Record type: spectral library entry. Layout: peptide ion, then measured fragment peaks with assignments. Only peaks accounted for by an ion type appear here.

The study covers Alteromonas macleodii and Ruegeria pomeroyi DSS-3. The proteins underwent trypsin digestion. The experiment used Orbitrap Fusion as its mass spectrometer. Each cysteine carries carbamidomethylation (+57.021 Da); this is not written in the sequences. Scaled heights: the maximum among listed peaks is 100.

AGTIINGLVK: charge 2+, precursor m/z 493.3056
1) 643.412,100 <y6>
2) 530.328,38 <y5>
3) 285.155,33 <internal-ING>
4) 187.144,28 <internal-TI-CO>
5) 756.496,28 <y7>
6) 246.181,20 <y2>
7) 230.113,20 <b3>
8) 448.781,19 <y9-H2O^2>
9) 212.102,16 <b3-H2O>
10) 398.239,14 <internal-IING>
11) 416.286,14 <y4>
12) 384.223,12 <internal-NGLV>
13) 325.186,11 <b4-H2O>
14) 197.128,11 <internal-TI-H2O>
15) 254.149,8 <internal-GTI-H2O>
16) 215.139,6 <internal-TI>
17) 199.180,5 <internal-II-CO>
18) 914.564,5 <y9>
19) 513.302,5 <y5-NH3>
20) 857.543,5 <y8>
21) 159.076,4 <internal-GT>
22) 315.202,4 <a4>
23) 172.071,4 <internal-NG>
24) 228.134,4 <internal-IN>
25) 626.388,4 <y6-NH3>
26) 202.118,3 <a3>
27) 359.264,3 <y3>
28) 378.752,3 <y7^2>
29) 343.197,3 <b4>
30) 609.332,3 <b7-H2O>
31) 227.175,3 <internal-II>
32) 228.169,3 <y2-H2O>
33) 484.296,2 <prec-H2O^2>
34) 722.419,2 <b8-H2O>
35) 896.556,2 <y9-H2O>
36) 270.181,2 <internal-GLV>
37) 420.270,2 <y8-H2O^2>
38) 438.269,1 <b5-H2O>
39) 272.159,1 <internal-GTI>
40) 171.112,1 <internal-GL>
41) 341.218,1 <internal-IIN>
Confidence in the match: very strong

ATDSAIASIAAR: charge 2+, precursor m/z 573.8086
1) 588.346,100 <y6>
2) 701.429,80 <y7>
3) 254.149,40 <internal-SAI-H2O>
4) 517.309,40 <y5>
5) 974.525,38 <y10>
6) 859.498,30 <y9>
7) 772.466,30 <y8>
8) 272.160,28 <internal-SAI>
9) 173.092,19 <b2>
10) 175.119,18 <y1>
11) 185.128,18 <internal-AI>
12) 357.140,18 <b4-H2O>
13) 270.108,17 <b3-H2O>
14) 256.092,17 <internal-DSA-H2O>
15) 428.177,16 <b5-H2O>
16) 155.081,14 <b2-H2O>
17) 446.188,11 <b5>
18) 317.193,10 <y3>
19) 375.150,9 <b4>
20) 286.103,9 <internal-TDS-H2O>
21) 430.278,9 <y4>
22) 274.103,9 <internal-DSA>
23) 217.082,8 <internal-TD>
24) 203.066,7 <internal-DS>
25) 157.133,7 <internal-AI-CO>
26) 288.118,7 <b3>
27) 300.165,7 <y3-NH3>
28) 343.196,6 <internal-SAIA>
29) 159.076,6 <internal-SA>
30) 304.113,6 <internal-TDS>
31) 246.156,6 <y2>
32) 185.056,5 <internal-DS-H2O>
33) 229.130,4 <y2-NH3>
34) 158.092,4 <y1-NH3>
35) 418.193,4 <a5>
36) 956.516,3 <y10-H2O>
37) 541.262,3 <b6-H2O>
38) 199.071,3 <internal-TD-H2O>
39) 387.188,3 <internal-DSAI>
40) 570.336,3 <y6-H2O>
41) 385.244,3 <internal-IASI>
42) 201.123,3 <internal-SI>
43) 841.492,2 <y9-H2O>
44) 571.324,2 <y6-NH3>
45) 189.087,2 <internal-TD-CO>
46) 559.270,2 <b6>
47) 175.071,2 <internal-DS-CO>
Confidence in the match: very strong

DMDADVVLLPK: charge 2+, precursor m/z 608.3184
1) 219.079,100 <a2>
2) 244.165,73 <y2>
3) 247.074,32 <b2>
4) 362.101,26 <b3>
5) 314.170,24 <internal-DVV>
6) 969.561,21 <y9>
7) 357.249,18 <y3>
8) 401.165,15 <internal-DADV>
9) 302.098,14 <internal-DAD>
10) 427.255,13 <internal-DVVL>
11) 226.155,12 <y2-H2O>
12) 783.498,11 <y7>
13) 385.207,10 <internal-ADVV>
14) 569.402,10 <y5>
15) 854.534,9 <y8>
16) 470.338,9 <y4>
17) 668.469,7 <y6>
18) 286.140,7 <internal-ADV>
19) 312.228,7 <internal-VVL>
20) 548.164,5 <b5>
21) 229.064,5 <b2-H2O>
22) 433.139,4 <b4>
23) 647.231,4 <b6>
24) 344.092,3 <b3-H2O>
25) 530.153,3 <b5-H2O>
Confidence in the match: very strong

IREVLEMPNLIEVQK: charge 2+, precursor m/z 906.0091
1) 1437.775,100 <b12>
2) 871.470,85 <b7>
3) 598.328,71 <b10^2>
4) 258.145,68 <y2-NH3>
5) 1195.649,62 <b10>
6) 1082.567,61 <b9>
7) 740.429,56 <b6>
8) 275.171,50 <y2>
9) 503.282,49 <y4>
10) 257.160,43 <y2-H2O>
11) 1308.730,39 <b11>
12) 1536.850,39 <b13>
13) 374.240,36 <y3>
14) 541.786,32 <b9^2>
15) 325.186,31 <internal-PNL>
16) 1280.733,29 <a11>
17) 341.218,27 <internal-NLI>
18) 1664.906,23 <b14>
19) 357.177,23 <internal-EVQ>
20) 1409.776,21 <a12>
21) 1508.848,20 <a13>
22) 897.501,15 <prec-NH3^2>
23) 719.392,14 <b12^2>
24) 654.869,13 <b11^2>
25) 399.231,12 <b3>
26) 253.165,12 <b2-NH3>
27) 382.209,12 <b3-NH3>
28) 339.167,10 <internal-EVQ-H2O>
Confidence in the match: very strong

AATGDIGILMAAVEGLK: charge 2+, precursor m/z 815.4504
1) 1101.637,100 <y11>
2) 931.527,79 <y9>
3) 274.103,72 <internal-TGD>
4) 398.166,48 <b5-H2O>
5) 818.447,37 <y8>
6) 416.178,35 <b5>
7) 446.263,33 <y4>
8) 687.403,27 <y7>
9) 317.218,24 <y3>
10) 545.331,23 <y5>
11) 616.365,21 <y6>
12) 244.129,20 <b3>
13) 159.077,19 <internal-TG>
14) 511.251,18 <b6-H2O>
15) 345.140,17 <internal-ATGD>
16) 283.141,17 <b4-H2O>
17) 286.141,16 <internal-GDI>
18) 681.358,16 <b8-H2O>
19) 201.124,16 <internal-DI-CO>
20) 171.113,16 <internal-IG>
21) 284.197,10 <internal-IGI>
22) 316.168,10 <internal-LMA>
23) 1215.722,9 <y12 M+1>
24) 242.151,8 <internal-AAV>
25) 173.093,8 <internal-AT>
26) 226.119,7 <b3-H2O>
27) 586.287,7 <b7>
28) 155.082,7 <internal-AT-H2O>
29) 256.093,7 <internal-TGD-H2O>
30) 1214.718,7 <y12>
31) 229.117,6 <internal-DI>
32) 568.270,5 <b7-H2O>
33) 428.255,5 <y4-H2O>
34) 187.072,4 <internal-EG>
Confidence in the match: very strong

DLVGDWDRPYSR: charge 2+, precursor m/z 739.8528
1) 490.240,100 <y7^2>
2) 682.341,87 <y11^2>
3) 201.122,82 <a2>
4) 175.119,80 <y1>
5) 229.117,62 <b2>
6) 522.267,54 <y4>
7) 1134.497,45 <y9-NH3>
8) 731.347,34 <prec-NH3^2>
9) 678.370,28 <y5>
10) 661.343,17 <y5-NH3>
11) 159.091,17 <W immonium>
12) 962.452,17 <y7-NH3>
13) 730.848,15 <prec-H2O^2>
14) 776.366,15 <y6-NH3>
15) 957.444,14 <b8>
16) 158.092,14 <y1-NH3>
17) 1233.569,14 <y10-NH3>
Confidence in the match: very strong